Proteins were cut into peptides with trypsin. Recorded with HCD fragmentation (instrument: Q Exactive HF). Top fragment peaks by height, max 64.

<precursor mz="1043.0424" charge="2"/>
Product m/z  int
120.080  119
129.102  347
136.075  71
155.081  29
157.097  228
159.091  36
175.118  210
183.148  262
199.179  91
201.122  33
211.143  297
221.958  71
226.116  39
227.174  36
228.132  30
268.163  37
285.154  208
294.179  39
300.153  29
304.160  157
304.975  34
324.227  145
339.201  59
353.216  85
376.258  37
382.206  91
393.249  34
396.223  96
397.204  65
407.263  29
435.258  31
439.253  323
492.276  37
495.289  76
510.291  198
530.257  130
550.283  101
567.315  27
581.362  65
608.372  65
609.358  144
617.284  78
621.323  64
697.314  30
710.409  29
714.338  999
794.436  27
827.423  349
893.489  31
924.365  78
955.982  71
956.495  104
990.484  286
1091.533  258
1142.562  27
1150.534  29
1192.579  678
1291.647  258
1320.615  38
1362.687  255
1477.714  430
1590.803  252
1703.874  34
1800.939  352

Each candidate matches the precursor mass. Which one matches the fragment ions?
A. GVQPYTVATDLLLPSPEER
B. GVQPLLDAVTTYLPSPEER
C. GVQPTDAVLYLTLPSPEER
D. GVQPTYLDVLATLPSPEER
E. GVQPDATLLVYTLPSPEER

Choice B (GVQPLLDAVTTYLPSPEER). The matched b and y ions number 11 for A, 21 for B, 11 for C, 11 for D and 12 for E.

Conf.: confident, 99%
What each peak is: y1 at 175.118, y2 at 304.160, y4 at 530.257, y5 at 617.284, y6 at 714.338, y7 at 827.423, y8 at 990.484, y9 at 1091.533, y10 at 1192.579, y11 at 1291.647, y12 at 1362.687, y13 at 1477.714, y14 at 1590.803, y15 at 1703.874, y16 at 1800.939, b2 at 157.097, b3 at 285.154, b4 at 382.206, b5 at 495.289, b6 at 608.372, b8 at 794.436, y6-NH3 at 697.314, a2 at 129.102, internal PL-CO at 183.148, internal LL-CO at 199.179, internal VT at 201.122, internal PL at 211.143, internal QP at 226.116, internal LL at 227.174, internal VQ at 228.132, internal LDA at 300.153, internal PLL at 324.227, internal QPL at 339.201, internal PLLD at 439.253, internal PLLDA at 510.291, internal PLLDAV at 609.358, imm. Y at 136.075